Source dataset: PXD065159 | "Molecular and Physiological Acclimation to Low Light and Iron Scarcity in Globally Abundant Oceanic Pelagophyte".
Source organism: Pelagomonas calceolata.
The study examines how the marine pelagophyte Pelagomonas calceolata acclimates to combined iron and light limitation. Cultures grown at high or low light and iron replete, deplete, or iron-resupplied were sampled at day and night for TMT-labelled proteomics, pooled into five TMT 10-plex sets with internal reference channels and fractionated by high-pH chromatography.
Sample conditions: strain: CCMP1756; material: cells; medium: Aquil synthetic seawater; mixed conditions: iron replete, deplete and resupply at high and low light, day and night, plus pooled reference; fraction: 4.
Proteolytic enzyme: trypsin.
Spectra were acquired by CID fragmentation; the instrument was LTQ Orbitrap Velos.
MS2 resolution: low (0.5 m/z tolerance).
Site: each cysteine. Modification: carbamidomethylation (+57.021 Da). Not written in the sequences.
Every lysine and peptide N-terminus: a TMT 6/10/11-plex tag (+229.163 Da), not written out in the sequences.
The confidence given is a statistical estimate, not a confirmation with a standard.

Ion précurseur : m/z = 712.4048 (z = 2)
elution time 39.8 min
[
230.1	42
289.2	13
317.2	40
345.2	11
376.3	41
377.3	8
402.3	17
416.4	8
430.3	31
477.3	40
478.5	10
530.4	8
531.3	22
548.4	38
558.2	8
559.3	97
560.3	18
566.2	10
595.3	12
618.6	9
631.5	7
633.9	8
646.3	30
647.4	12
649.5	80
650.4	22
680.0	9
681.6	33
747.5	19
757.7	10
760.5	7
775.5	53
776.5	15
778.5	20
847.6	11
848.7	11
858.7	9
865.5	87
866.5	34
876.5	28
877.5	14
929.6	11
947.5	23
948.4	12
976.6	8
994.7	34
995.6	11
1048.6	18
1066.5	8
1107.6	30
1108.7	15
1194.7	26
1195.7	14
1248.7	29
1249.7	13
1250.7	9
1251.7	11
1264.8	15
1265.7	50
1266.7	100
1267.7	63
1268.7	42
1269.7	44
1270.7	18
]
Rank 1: SLESETATK
ID confidence: confident, 99%
Molecular formula: C55[13C]8H108N12[15N]2O22 | Calculated mass: 1422.7972 Da | Precursor error: -1.5 ppm | Observed mass: 1422.795 Da | Residues whose order the peaks leave open: none
Peak identities: 376.3: y1, 477.3: y2, 548.4: y3, 649.5: y4, 778.5: y5, 865.5: y6, 994.7: y7, 1107.6: y8, 317.2: b1, 430.3: b2, 559.3: b3, 646.3: b4, 775.5: b5, 876.5: b6, 947.5: b7, 1048.6: b8, 530.4: y3-H2O, 631.5: y4-H2O, 760.5: y5-H2O, 289.2: a1, 402.3: a2, 747.5: a5, 531.3: a3 or y3-NH3, 377.3: y1 iso1, 478.5: y2 iso1, 560.3: b3 iso1, 647.4: b4 iso1, 650.4: y4 iso1, 776.5: b5 iso1, 866.5: y6 iso1, 877.5: b6 iso1, 948.4: b7 iso1, 995.6: y7 iso1, 1108.7: y8 iso1